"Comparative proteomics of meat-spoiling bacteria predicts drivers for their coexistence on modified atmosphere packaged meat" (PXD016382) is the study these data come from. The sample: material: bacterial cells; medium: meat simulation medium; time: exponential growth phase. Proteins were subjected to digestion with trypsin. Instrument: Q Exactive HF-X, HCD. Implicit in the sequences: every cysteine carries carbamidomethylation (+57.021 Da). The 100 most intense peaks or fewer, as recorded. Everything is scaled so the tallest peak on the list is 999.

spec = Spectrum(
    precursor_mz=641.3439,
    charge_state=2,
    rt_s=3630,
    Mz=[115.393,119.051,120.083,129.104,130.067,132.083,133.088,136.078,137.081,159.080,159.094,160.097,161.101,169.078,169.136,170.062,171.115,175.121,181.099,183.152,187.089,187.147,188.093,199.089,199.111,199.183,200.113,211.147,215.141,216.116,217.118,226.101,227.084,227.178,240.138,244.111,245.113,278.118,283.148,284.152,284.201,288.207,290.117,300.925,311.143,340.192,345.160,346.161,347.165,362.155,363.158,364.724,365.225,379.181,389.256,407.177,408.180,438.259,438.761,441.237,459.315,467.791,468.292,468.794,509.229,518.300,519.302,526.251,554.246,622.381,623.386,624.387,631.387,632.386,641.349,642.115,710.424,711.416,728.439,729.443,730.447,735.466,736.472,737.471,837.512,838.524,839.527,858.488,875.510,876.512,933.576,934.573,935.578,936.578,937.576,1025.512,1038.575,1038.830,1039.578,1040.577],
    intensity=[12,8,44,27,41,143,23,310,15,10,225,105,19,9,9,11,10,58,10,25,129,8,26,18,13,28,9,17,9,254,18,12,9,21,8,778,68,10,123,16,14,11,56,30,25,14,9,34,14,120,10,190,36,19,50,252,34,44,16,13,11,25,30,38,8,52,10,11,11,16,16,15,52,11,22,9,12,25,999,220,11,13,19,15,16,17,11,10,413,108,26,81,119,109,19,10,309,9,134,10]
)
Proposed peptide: GWYFPIETLR, 70%; or GWYFPIETIR, 30%
Fragment assignments for the first candidate: 120.083 is imm(F) | 136.078 is imm(Y) | 137.081 is imm(Y) iso1 | 159.094 is imm(W) | 175.121 is y(1) | 183.152 is internal PI-CO | 187.147 is internal TL-CO | 211.147 is internal PI | 215.141 is internal TL | 216.116 is a(2) | 217.118 is a(2) iso1 | 226.101 is b(2)-H2O | 244.111 is b(2) | 245.113 is b(2) iso1 | 283.148 is internal YF-CO | 284.152 is internal YF-CO iso1 | 288.207 is y(2) | 311.143 is internal YF | 340.192 is internal PIE | 364.724 is y(6)++ | 365.225 is y(6)++ iso1 | 379.181 is a(3) | 389.256 is y(3) | 407.177 is b(3) | 408.180 is b(3) iso1 | 438.259 is y(7)++ | 438.761 is y(7)++ iso1 | 441.237 is internal PIET | 518.300 is y(4) | 519.302 is y(4) iso1 | 526.251 is a(4) | 554.246 is b(4) | 631.387 is y(5) | 632.386 is y(5) iso1 | 710.424 is y(6)-H2O | 711.416 is y(6)-NH3 | 728.439 is y(6) | 729.443 is y(6) iso1 | 730.447 is y(6) iso2 | 858.488 is y(7)-NH3 | 875.510 is y(7) | 876.512 is y(7) iso1 | 1038.575 is y(8) | 1039.578 is y(8) iso1 | 1040.577 is y(8) iso2